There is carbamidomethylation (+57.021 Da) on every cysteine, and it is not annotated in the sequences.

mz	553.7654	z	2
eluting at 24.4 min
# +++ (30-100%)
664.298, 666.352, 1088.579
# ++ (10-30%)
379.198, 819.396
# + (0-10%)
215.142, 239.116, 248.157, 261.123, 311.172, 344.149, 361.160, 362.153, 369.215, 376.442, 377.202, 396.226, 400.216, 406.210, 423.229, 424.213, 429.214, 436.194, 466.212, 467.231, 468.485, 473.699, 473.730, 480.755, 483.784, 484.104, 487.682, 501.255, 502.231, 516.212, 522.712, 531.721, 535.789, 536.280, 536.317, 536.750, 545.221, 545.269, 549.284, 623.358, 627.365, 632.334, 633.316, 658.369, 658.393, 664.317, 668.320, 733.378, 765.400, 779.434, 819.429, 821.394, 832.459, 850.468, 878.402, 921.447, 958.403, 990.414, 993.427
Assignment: LDDVDLTCR (0.90)
Chemical formula: C44H75N13O18S | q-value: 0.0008 | Protein's organism: Caulobacter vibrioides | Residues whose order the peaks leave open: T7-R9
Peak identities:
344.149,b3
436.194,y3
549.284,y4
664.317,y5
878.402,y7
993.427,y8

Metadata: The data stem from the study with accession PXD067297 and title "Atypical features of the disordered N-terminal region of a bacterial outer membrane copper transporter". In terms of species, the sample is from Caulobacter vibrioides NA1000. Sample details: strain: NA1000; medium: PYE. Proteolytic enzyme: trypsin. MS/MS acquired on timsTOF Pro.